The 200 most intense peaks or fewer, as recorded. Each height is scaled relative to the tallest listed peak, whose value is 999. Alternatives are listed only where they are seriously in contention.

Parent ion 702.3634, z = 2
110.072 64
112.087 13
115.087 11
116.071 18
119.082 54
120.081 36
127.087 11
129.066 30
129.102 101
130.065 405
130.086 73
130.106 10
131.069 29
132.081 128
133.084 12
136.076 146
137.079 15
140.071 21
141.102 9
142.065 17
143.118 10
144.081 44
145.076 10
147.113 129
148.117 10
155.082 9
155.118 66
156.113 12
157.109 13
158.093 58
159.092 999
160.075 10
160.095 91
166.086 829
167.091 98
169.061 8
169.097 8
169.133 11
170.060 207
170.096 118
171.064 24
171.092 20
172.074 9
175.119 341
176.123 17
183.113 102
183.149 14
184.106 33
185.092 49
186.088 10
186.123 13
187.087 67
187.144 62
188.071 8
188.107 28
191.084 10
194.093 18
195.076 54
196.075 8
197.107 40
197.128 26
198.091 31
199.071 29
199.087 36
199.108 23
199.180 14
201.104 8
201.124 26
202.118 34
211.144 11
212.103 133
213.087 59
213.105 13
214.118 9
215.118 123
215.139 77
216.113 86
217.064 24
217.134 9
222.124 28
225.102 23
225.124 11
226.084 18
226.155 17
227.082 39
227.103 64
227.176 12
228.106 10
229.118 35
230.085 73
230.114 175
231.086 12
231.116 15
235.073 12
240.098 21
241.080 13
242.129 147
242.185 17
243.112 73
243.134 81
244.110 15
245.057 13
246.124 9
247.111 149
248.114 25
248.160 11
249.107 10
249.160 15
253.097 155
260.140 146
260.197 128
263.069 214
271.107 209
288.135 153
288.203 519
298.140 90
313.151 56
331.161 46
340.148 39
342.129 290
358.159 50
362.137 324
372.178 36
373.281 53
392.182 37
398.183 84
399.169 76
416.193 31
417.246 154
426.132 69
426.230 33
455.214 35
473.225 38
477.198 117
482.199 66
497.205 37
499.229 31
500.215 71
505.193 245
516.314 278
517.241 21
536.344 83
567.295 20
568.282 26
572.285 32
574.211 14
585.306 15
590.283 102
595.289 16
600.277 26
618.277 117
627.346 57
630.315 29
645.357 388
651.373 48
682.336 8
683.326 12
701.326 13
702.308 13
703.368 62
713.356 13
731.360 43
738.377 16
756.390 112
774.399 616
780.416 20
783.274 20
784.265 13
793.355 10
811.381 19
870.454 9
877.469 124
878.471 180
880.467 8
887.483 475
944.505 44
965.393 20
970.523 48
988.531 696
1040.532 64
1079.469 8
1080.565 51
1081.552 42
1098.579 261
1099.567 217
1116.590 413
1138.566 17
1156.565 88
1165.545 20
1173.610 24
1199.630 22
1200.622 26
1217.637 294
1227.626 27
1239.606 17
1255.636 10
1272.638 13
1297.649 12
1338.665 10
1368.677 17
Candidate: WTQTLEEVELR
Certainty: very strong, 99%
Molecular formula: C62H98N16O21
Calculated mass: 1402.7092 Da
Cleavages seen: 10 of 10
Protein match: Nuclear migration protein nudC (LOC118281013, A0A9R0DJR0)
Neutral mass: 1402.712 Da
Peak labels:
- 175.119: y1
- 288.203: y2
- 417.246: y3
- 516.314: y4
- 645.357: y5
- 774.399: y6
- 887.483: y7
- 988.531: y8
- 1116.590: y9
- 1217.637: y10
- 288.135: b2
- 416.193: b3
- 517.241: b4
- 157.109: y1-H2O
- 158.093: y1-NH3
- 627.346: y5-H2O
- 756.390: y6-H2O
- 870.454: y7-NH3
- 970.523: y8-H2O
- 1098.579: y9-H2O
- 1099.567: y9-NH3
- 1199.630: y10-H2O
- 398.183: b3-H2O
- 399.169: b3-NH3
- 499.229: b4-H2O
- 500.215: b4-NH3
- 260.140: a2
- 187.144: internal-TL-CO
- 197.128: internal-TL-H2O
- 201.124: internal-EV-CO
- 202.118: internal-TQ-CO
- 212.103: internal-TQ-H2O
- 215.139: internal-TL
- 225.124: internal-LE-H2O
- 229.118: internal-EV
- 230.114: internal-TQ
- 243.134: internal-LE
- 313.151: internal-TQT-H2O
- 331.161: internal-TQT
- 340.148: internal-EEV-H2O
- 358.159: internal-EEV
- 372.178: internal-LEE
- 473.225: internal-TLEE
- 112.087: immonium R-NH3
- 159.092: immonium W
- 160.095: immonium W isotope
- 176.123: y1 isotope
- 213.105: internal-TQ-H2O isotope
- 231.116: internal-TQ isotope

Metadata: Species in the dataset: Spodoptera frugiperda and Trichoplusia ni. Sample details: strain: Sf21; material: cells; extract: tryptic peptides, high pH reversed-phase prefractionated; method: MaxQuant Andromeda peak list, HCD FTMS. The enzyme used for digestion was trypsin. Fragments with a clear isotope pattern were recalculated as singly charged ions.